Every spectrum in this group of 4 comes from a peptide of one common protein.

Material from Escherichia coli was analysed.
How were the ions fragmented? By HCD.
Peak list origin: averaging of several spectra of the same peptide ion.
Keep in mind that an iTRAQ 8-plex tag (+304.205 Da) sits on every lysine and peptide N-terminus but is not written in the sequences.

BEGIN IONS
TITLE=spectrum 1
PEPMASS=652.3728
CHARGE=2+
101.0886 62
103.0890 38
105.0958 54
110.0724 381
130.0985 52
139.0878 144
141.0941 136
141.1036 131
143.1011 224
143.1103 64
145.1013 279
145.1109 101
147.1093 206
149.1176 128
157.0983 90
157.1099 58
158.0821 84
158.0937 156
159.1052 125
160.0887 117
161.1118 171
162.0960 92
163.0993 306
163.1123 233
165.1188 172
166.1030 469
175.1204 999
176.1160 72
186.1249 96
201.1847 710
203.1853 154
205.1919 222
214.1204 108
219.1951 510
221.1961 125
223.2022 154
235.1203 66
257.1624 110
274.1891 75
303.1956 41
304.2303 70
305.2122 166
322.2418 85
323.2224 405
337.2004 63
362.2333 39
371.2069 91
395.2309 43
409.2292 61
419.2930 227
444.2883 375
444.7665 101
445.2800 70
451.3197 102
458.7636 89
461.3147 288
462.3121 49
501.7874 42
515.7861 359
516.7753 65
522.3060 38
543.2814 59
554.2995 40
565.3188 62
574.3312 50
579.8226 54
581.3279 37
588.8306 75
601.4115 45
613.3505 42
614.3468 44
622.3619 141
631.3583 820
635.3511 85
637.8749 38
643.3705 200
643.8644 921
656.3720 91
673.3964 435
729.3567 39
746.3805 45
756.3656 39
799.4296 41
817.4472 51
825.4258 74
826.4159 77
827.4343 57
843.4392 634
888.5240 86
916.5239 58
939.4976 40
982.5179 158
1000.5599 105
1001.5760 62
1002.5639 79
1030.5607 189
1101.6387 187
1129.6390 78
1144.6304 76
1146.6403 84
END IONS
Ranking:
1) RPDGSVNVR (firm, 99%)
Annotation: y1 (175.1204), y2 (274.1891), y5 (574.3312), y6 (631.3583), y7 (746.3805), y8 (843.4392), b1 (461.3147), b3 (673.3964), b5 (817.4472), b5^2+ (409.2292), b6 (916.5239), b6^2+ (458.7636), b7 (1030.5607), b7^2+ (515.7861), b8 (1129.6390), b8^2+ (565.3188), y1-18 (157.1099), y1-17 (158.0937), y2-17 (257.1624), y3-17 (371.2069), y6-18 (613.3505), y7-17 (729.3567), y8-18 (825.4258), y8-17 (826.4159), b3-17 (656.3720), b5-18 (799.4296), a6 (888.5240), a7 (1002.5639), a8 (1101.6387), prec-18^2+ (643.3705), prec-17^2+ (643.8644), cleaved tag (305.2122), b1 13C (462.3121)

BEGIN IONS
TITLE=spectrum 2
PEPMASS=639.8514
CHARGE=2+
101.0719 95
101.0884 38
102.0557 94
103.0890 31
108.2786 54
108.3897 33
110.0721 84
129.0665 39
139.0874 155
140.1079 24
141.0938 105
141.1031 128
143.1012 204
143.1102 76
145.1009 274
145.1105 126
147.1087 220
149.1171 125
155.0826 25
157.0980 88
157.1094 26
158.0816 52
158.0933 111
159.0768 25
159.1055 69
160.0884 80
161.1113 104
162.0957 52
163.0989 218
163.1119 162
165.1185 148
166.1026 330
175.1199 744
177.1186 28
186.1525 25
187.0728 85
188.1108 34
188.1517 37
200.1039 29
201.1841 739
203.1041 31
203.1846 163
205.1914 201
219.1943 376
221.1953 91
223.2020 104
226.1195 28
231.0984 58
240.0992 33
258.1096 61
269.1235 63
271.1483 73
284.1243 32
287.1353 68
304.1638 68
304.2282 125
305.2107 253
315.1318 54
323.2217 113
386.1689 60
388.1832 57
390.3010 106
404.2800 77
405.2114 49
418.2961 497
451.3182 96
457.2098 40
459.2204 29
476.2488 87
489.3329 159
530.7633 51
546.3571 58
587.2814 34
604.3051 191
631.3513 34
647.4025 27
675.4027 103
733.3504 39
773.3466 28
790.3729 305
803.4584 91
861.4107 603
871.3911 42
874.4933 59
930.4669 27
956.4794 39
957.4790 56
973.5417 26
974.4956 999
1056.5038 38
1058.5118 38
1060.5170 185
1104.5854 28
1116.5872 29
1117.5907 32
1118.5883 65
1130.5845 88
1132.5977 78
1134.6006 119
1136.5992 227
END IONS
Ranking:
1) LAGEQATER (firm, 99%)
Annotation: y1 (175.1199), y2 (304.1638), y3 (405.2114), y4 (476.2488), y5 (604.3051), y6 (733.3504), y7 (790.3729), y8 (861.4107), b1 (418.2961), b2 (489.3329), b3 (546.3571), b4 (675.4027), b5 (803.4584), b6 (874.4933), b8 (1104.5854), y1-18 (157.1094), y1-17 (158.0933), y2-17 (287.1353), y3-17 (388.1832), y4-17 (459.2204), y5-17 (587.2814), y7-17 (773.3466), a1 (390.3010), a4 (647.4025), AGE-18 internal (240.0992), AGE internal (258.1096), GEQ internal (315.1318), AGEQ internal (386.1689), imm(Q) (101.0719), imm(E) (102.0557), cleaved tag (305.2107)

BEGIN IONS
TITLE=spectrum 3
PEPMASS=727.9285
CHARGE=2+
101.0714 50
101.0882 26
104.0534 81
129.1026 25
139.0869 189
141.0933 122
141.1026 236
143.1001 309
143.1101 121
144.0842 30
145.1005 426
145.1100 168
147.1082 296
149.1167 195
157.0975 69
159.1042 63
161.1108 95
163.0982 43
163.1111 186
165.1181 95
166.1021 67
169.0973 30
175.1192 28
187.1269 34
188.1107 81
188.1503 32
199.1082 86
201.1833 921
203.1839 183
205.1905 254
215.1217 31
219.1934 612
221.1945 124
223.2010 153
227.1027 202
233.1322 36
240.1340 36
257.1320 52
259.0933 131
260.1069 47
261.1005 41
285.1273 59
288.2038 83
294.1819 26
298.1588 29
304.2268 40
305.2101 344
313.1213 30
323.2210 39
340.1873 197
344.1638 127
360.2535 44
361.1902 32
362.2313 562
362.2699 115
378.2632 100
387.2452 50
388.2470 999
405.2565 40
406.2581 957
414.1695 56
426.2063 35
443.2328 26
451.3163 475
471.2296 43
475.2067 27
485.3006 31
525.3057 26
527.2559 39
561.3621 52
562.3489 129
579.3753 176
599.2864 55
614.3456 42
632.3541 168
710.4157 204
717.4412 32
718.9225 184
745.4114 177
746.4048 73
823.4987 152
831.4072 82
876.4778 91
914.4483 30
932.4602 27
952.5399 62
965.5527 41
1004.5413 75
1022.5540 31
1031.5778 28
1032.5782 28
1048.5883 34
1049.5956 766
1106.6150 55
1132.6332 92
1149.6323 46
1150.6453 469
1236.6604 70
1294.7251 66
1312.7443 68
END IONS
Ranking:
1) TPELMQK (firm, 99%)
Annotation: y1 (451.3163), y2 (579.3753), y3 (710.4157), y4 (823.4987), y5 (952.5399), y6 (1049.5956), y6^2+ (525.3057), b1 (406.2581), b3 (632.3541), b5 (876.4778), b6 (1004.5413), y2-18 (561.3621), y2-17 (562.3489), y6-18 (1031.5778), b2-18 (485.3006), b3-18 (614.3456), a1 (378.2632), prec-18^2+ (718.9225), PEL internal (340.1873), PELM internal (471.2296), PELMQ internal (599.2864), imm(Q) (101.0714), imm(M) (104.0534), cleaved tag (305.2101), y6-18 13C (1032.5782)

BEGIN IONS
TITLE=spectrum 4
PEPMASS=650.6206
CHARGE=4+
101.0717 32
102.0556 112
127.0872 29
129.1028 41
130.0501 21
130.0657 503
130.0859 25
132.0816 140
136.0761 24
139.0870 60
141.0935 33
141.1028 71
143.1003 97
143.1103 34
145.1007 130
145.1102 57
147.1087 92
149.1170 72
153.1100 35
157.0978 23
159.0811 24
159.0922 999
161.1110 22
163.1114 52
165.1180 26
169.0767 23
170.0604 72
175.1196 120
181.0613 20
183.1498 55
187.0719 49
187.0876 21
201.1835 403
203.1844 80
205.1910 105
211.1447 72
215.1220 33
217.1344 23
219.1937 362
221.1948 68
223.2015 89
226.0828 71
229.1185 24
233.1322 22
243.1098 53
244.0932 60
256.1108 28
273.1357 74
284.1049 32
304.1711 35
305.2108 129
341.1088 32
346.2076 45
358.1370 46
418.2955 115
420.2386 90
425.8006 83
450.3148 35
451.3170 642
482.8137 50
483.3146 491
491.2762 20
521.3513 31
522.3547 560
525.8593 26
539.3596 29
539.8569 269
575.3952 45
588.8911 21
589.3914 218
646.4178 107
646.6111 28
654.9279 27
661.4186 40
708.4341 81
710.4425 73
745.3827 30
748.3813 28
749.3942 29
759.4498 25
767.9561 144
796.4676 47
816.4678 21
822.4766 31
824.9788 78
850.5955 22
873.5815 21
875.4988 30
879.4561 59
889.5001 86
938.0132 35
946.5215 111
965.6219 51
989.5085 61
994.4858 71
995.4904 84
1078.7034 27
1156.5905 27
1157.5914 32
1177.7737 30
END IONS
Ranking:
1) LKDLVNQDGGENWAK (firm, 99%)
Annotation: y1 (451.3170), y2 (522.3547), y3 (708.4341), y4 (822.4766), b1 (418.2955), b2 (850.5955), b2^2+ (425.8006), b3 (965.6219), b3^2+ (483.3146), b4 (1078.7034), b4^2+ (539.8569), b5 (1177.7737), b5^2+ (589.3914), b6^2+ (646.4178), b7^2+ (710.4425), b8^2+ (767.9561), b9^2+ (796.4676), b10^2+ (824.9788), b11^2+ (889.5001), b12^2+ (946.5215), y3-17^2+ (346.2076), b10-17^2+ (816.4678), b12-17^2+ (938.0132), GE internal (187.0719), DL internal (229.1185), NQ internal (243.1098), QD internal (244.0932), NQD internal (358.1370), KDL internal (661.4186), imm(Q) (101.0717), imm(E) (102.0556), imm(W) (159.0922), cleaved tag (305.2108)

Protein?
Fumarate reductase flavoprotein subunit (frdA, P00363).

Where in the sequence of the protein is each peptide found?
RPDGSVNVR (107-115), LAGEQATER (406-414), LKDLVNQDGGENWAK (437-451), TPELMQK (469-475).

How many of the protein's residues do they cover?
The covered part amounts to 40 of 602 residues (7%).